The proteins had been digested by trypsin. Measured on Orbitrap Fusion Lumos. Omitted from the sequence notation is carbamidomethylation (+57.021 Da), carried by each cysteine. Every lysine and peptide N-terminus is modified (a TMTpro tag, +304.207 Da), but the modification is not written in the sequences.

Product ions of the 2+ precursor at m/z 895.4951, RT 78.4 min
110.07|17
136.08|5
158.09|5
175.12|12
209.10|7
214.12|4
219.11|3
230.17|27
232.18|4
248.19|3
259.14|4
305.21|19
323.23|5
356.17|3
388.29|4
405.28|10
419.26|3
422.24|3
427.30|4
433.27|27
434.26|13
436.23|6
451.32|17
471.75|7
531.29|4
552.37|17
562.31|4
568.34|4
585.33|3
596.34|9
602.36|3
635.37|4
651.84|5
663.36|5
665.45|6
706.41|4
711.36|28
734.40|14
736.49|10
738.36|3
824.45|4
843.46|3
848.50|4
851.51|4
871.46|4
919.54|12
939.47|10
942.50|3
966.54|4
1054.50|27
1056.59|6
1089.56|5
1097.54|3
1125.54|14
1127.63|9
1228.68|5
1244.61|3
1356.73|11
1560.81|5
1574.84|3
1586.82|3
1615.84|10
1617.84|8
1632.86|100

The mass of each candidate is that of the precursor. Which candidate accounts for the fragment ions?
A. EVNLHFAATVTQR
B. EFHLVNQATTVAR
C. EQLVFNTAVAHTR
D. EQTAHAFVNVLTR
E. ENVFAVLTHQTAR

Which one? D, EQTAHAFVNVLTR. Compare the matched b and y ions: 3 for A, 3 for B, 5 for C, 17 for D and 3 for E.

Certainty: 99%
Annotation: 110.07: Imm-H, 158.09: y1-NH3, 175.12: y1, 259.14: y2-NH3, 305.21: whole tag, 356.17: int HAF, 434.26: b1, 471.75: b6++, 562.31: b2, 585.33: y5-NH3, 602.36: y5, 635.37: a3, 651.84: b9++, 663.36: b3, 706.41: a4, 734.40: b4, 843.46: a5, 848.50: y7, 871.46: b5, 919.54: y8, 942.50: b6, 1056.59: y9, 1089.56: b7, 1127.63: y10, 1228.68: y11, 1356.73: y12